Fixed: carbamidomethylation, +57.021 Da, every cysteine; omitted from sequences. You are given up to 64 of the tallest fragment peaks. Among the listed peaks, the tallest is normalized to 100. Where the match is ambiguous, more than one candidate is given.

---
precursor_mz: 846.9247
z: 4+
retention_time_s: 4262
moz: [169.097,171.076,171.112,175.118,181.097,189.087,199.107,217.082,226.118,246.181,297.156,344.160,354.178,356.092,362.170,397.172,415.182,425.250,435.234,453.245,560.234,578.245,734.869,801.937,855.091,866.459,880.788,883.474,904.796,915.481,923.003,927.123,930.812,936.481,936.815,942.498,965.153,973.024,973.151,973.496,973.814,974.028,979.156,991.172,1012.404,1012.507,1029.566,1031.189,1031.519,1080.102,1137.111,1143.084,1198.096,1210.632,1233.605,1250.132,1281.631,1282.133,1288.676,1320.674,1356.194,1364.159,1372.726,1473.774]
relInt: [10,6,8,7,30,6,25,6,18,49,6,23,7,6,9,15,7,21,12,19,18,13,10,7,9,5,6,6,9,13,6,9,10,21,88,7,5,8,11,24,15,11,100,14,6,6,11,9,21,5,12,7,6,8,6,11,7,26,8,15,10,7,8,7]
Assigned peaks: y2 = 246.181, y11 = 1372.726, y12 = 1473.774, y16++ = 973.024, y17++ = 1029.566, y24+++ = 936.481, b2 = 217.082, b4 = 415.182, b5 = 578.245, b4-H2O = 397.172, b5-H2O = 560.234, a2 = 189.087
Likeliest peptide: TDPTYPAGYM(+15.99)DVITLEKTGEFFRLVYDVK
Chance of being right: 90%
Other contenders: none in contention
Modifications: oxidation on M10 | Elemental formula: C156H234N34O48S | Mass error: +1.8 ppm | Bond coverage: 8 of 28 | From protein: Small ribosomal subunit protein eS4 (RpS4, P41042) | Observed mass: 3383.670 Da | Order not shown by the fragments: T1-D2, P3-T4, P6-V12, T14-K17, G19-D27, V28-K29

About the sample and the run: Taxon: Drosophila melanogaster. Conditions of this sample: material: ovary; extract: streptavidin-enriched biotinylated peptides. The peptides result from digestion with trypsin. Instrument and fragmentation method: Orbitrap Eclipse, HCD.